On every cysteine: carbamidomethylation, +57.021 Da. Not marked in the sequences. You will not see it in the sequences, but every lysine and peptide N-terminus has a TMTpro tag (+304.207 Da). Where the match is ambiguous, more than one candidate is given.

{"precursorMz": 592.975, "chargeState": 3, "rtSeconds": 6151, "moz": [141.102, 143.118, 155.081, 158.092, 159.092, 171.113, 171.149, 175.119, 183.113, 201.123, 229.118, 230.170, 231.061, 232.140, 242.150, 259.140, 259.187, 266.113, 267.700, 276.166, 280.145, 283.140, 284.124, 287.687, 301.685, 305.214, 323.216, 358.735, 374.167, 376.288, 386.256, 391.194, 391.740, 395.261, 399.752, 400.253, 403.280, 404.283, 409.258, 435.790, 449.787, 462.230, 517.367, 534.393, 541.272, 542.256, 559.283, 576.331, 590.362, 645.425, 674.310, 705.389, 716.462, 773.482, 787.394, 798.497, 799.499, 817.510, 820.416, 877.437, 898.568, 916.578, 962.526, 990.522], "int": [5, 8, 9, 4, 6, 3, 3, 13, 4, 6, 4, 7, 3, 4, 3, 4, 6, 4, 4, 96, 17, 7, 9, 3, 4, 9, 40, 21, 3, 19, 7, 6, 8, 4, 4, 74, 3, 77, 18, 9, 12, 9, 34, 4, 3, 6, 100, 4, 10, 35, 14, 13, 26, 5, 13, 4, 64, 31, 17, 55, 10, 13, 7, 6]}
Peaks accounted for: 175.119 [y1] | 276.166 [y2] | 391.194 [y3] | 462.230 [y4] | 559.283 [y5] | 280.145 [y5 2+] | 674.310 [y6] | 787.394 [y7] | 404.283 [b1] | 590.362 [b2] | 705.389 [b3] | 820.416 [b4] | 877.437 [b5] | 990.522 [b6] | 158.092 [y1-NH3] | 259.140 [y2-NH3] | 374.167 [y3-NH3] | 541.272 [y5-H2O] | 542.256 [y5-NH3] | 376.288 [a1] | 962.526 [a6] | 143.118 [int. GI-CO] | 171.113 [int. GI] | 201.123 [int. ID-CO] | 229.118 [int. ID] | 231.061 [int. DD] | 284.124 [int. DPA] | 159.092 [imm W] | 305.214 [cleaved tag]
ID: VWDDGIIDPADTR
Reliability: 99%
Other contenders: none
Modifications: only the fixed ones
Elemental formula: C72[13C]7H122N18[15N]2O26
Backbone bonds with an ion: 12 of 12
Protein: Methylcrotonoyl-CoA carboxylase beta chain, mitochondrial (MCCC2, Q9HCC0)
Protein's organism: Homo sapiens
Neutral mass: 1775.903 Da

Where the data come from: The sample is from Homo sapiens. Digested with trypsin. Instrument = Orbitrap Exploris 480; fragmentation = HCD.